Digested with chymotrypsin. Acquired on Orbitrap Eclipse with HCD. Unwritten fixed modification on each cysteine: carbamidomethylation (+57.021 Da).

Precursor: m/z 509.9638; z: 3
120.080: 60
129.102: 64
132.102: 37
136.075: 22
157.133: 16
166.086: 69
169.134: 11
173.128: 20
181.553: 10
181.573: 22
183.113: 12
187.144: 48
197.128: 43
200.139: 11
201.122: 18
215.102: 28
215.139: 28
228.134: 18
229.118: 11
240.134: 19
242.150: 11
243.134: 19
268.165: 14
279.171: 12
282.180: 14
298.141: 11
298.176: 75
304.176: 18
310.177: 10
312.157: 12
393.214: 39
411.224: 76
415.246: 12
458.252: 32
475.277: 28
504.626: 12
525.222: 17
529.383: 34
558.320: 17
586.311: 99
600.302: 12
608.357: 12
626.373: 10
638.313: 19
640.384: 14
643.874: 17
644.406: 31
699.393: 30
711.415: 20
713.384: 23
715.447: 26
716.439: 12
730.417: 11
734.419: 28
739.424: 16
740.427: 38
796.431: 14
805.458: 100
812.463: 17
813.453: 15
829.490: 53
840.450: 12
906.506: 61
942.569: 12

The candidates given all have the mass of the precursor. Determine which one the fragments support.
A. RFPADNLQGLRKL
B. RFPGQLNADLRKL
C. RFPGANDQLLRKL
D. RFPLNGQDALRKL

Option: B; peptide: RFPGQLNADLRKL.

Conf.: almost certain
Explained peaks:
120.080: imm F
132.102: y1
200.139: y3-NH3 2+
201.122: b3 2+
304.176: b2
415.246: y7 2+
458.252: b4
529.383: y4
586.311: b5
644.406: y5
699.393: b6
715.447: y6
812.463: y7-NH3
829.490: y7
942.569: y8